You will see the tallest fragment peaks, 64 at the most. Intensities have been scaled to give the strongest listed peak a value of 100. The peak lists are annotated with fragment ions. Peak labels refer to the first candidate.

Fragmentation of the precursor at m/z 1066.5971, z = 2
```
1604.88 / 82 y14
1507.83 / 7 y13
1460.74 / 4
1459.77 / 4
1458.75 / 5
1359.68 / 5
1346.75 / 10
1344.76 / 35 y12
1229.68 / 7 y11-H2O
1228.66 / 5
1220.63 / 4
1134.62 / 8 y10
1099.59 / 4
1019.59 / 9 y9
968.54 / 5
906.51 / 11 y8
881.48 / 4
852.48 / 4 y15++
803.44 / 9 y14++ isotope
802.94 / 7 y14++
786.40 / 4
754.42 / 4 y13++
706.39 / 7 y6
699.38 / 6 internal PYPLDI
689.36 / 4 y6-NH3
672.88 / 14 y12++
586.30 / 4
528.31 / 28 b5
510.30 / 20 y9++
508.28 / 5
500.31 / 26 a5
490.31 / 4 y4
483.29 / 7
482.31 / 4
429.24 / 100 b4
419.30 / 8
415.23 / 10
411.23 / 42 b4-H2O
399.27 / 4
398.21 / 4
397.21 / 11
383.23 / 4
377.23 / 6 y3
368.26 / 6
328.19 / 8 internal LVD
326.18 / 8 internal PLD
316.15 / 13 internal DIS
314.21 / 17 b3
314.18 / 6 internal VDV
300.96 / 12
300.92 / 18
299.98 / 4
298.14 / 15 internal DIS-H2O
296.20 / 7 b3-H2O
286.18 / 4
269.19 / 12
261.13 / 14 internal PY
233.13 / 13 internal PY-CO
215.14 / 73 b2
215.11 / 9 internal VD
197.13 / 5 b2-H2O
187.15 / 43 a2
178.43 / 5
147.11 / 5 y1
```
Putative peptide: TLVDVPYPLDISISEIMVK
Confidence: 99%
Matched intensity: 79%
Bond coverage: 13 of 18
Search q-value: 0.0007
Protein's organism: Brochothrix thermosphacta
Neutral mass: 2131.180 Da

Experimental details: The sample: material: bacterial cells; medium: meat simulation medium; time: exponential growth phase. Cleavage enzyme: trypsin. Peptides were fragmented with HCD and the spectra were recorded on Q Exactive HF-X.